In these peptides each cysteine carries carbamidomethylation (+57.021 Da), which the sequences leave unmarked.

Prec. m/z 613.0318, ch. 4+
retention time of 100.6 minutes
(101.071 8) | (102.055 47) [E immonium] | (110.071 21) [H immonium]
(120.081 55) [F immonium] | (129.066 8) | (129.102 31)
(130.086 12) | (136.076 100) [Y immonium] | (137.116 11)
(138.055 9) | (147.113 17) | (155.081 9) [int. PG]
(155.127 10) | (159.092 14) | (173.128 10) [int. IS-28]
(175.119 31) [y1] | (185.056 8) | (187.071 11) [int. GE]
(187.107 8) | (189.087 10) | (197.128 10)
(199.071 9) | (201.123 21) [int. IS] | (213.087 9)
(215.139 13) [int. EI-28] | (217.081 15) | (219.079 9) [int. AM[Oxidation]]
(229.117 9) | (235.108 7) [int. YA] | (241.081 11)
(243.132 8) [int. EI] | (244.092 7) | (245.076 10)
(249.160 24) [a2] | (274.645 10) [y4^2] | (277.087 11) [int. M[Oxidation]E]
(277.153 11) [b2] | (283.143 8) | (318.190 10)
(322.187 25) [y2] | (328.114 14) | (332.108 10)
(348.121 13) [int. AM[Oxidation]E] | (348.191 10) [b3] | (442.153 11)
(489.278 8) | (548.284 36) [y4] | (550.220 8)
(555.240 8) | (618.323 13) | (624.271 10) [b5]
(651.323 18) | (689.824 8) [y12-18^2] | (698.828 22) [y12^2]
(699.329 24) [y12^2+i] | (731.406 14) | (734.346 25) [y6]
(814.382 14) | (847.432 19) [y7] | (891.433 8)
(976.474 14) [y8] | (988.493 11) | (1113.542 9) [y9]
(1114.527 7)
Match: IYAM[Oxidation]EISDNPGEHELGEPEFR - 99%
Modified residues: oxidation on M4 | Molecular formula: C106H157N27O38S | Error: +3.2 ppm | Organism: Homo sapiens | Stretches of unproven order: I1-Y2, M4-E5, I6-N9, P10-E12, G16-E17, P18-E19

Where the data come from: The sample was prepared from Homo sapiens. Proteolytic enzyme: trypsin. These are HCD spectra.